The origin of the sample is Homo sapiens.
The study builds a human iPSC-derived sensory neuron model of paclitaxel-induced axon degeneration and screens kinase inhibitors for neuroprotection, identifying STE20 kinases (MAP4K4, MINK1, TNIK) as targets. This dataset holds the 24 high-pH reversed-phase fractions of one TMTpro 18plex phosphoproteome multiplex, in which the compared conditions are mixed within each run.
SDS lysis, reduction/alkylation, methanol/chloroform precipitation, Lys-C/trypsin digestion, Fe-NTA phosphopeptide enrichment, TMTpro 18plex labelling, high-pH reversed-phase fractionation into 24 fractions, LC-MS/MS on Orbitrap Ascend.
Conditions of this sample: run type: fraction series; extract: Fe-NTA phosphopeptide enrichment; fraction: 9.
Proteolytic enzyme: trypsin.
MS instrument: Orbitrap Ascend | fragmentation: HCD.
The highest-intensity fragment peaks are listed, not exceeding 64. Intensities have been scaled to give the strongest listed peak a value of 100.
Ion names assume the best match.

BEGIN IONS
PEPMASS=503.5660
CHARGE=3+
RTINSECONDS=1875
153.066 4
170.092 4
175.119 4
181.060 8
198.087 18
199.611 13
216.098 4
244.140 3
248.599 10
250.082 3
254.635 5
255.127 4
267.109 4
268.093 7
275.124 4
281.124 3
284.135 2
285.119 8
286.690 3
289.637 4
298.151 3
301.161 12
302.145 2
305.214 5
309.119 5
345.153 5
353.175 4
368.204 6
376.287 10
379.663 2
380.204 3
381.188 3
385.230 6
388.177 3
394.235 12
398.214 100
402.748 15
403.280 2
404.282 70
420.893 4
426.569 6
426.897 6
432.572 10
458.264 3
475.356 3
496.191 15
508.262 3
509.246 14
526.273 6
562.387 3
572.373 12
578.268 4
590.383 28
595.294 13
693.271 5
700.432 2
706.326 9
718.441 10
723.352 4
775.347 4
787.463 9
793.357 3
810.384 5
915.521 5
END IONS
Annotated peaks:
  398.214 y4-H3PO4
  404.282 b1
  590.383 b3
  198.087 int SQ-H2O
  496.191 y4
  199.611 y4-H3PO4++
  301.161 y3-H3PO4
  572.373 b3-H2O
  248.599 y4++
  376.287 a1
  718.441 b4
  787.463 b5-H3PO4
  526.273 y5-H3PO4
  693.271 y6-H3PO4
  305.214 whole tag
  915.521 b6-H3PO4
  216.098 int SQ
  175.119 y1
  475.356 a2
  244.140 y2-H3PO4
  562.387 a3
  700.432 b4-H2O
Plausible peptides:
- (tmtpro)-VVSQS(ph)QPGS(ph)R (98%)
Modifications: a TMTpro tag on the N-terminus, phosphorylation on S5 and phosphorylation on S9 | Molecular formula: C50[13C]7H100N16[15N]2O25P2 | Calculated monoisotopic mass: 1507.6758 Da | Mass error: +0.3 ppm | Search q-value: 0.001